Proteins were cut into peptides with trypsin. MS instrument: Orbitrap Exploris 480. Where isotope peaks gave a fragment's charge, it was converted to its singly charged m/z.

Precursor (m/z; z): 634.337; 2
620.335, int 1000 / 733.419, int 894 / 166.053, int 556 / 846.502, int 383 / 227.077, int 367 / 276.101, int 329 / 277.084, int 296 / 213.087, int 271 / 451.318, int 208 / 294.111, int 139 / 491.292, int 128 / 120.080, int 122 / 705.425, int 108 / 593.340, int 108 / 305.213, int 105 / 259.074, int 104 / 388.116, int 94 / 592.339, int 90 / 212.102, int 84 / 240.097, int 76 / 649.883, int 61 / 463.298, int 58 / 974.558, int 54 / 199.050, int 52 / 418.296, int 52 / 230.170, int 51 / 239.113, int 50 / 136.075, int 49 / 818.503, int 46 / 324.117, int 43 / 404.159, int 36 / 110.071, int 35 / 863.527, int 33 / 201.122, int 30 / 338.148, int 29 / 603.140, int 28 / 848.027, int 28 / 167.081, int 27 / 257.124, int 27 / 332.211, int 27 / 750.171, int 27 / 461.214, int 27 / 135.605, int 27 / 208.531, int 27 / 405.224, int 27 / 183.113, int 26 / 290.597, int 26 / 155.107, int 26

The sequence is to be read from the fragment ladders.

Since the precursor at m/z 634.337 has charge 2+, its neutral mass is 1266.659 Da.

b series, read from the N-terminus, starting from a proton (1.007):
b1 491.292: +490.285 = W with the terminal +304.21
b2 620.335: +129.043 = E
b3 733.419: +113.084 = L/I
b4 846.502: +113.083 = L/I
b5 974.558: +128.056 = Q
The whole peptide (MH+ - H2O) lies 275.10 above the last b ion, matching a gap that may be M(+15.99) + Q (this step gives no order)

Sequence with mass gaps: (tmtpro)-WELLQ[275.10]. Mass does not tell L from I, so L stands for either.

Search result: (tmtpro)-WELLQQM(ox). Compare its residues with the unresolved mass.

275.10: QM(ox), 275.094 by calculation
Total: 1266.660 Da calculated, 1266.659 Da from the precursor.

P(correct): 99%
Fragment annotation: {"620.335": "b2", "733.419": "b3", "166.053": "y1", "846.502": "b4", "276.101": "y2-H2O", "277.084": "y2-NH3", "294.111": "y2", "491.292": "b1", "705.425": "a3", "305.213": "cleaved tag", "592.339": "a2", "463.298": "a1", "974.558": "b5", "818.503": "a4", "404.159": "y3-H2O", "257.124": "internal QQ"}